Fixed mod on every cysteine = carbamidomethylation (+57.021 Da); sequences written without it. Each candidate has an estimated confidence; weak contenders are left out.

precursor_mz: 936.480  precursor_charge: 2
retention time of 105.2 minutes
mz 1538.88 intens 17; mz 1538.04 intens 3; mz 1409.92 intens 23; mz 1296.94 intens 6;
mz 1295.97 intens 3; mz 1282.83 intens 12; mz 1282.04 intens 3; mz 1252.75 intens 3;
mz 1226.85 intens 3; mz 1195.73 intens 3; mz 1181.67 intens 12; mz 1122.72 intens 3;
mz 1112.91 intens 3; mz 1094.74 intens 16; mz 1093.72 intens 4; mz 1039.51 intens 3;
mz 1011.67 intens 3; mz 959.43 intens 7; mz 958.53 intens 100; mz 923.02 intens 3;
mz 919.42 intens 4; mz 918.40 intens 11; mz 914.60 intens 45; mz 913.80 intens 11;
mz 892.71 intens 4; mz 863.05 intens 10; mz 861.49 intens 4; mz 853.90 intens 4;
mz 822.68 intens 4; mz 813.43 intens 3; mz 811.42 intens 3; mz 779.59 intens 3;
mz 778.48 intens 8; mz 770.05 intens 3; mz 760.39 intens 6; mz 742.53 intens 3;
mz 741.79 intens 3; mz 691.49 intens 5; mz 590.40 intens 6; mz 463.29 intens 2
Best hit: VVYDITSK(+8)PPSTIEWE - 0.99
PTMs: a heavy SILAC label on K8
Molecular formula: C80[13C]6H130N16[15N]2O28
Calculated mass: 1870.9444 Da
Cleavages seen: 9 of 15
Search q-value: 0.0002
Protein match: GMP synthase [glutamine-hydrolyzing] (guaA, A6QE71)
Position in protein: 498-513
Protein's organism: Staphylococcus aureus
Observed mass: 1870.945 Da
Ions assigned: [(463.29, "y3"), (590.40, "b5"), (691.49, "b6"), (760.39, "b7-H2O"), (778.48, "b7"), (779.59, "b7 isotope"), (861.49, "y7"), (863.05, "b15 2+"), (914.60, "b8"), (958.53, "y8"), (959.43, "y8 isotope"), (1011.67, "b9"), (1094.74, "y9"), (1181.67, "y10"), (1195.73, "b11"), (1282.83, "y11"), (1409.92, "b13"), (1538.88, "b14")]

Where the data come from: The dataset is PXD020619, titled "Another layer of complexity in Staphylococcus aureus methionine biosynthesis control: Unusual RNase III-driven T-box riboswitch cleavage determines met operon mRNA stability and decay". The sample analysed here came from Staphylococcus aureus subsp. aureus str. Newman. The protease here was trypsin. Peptide fragmentation: CID. Fragment tolerance: 0.5 m/z.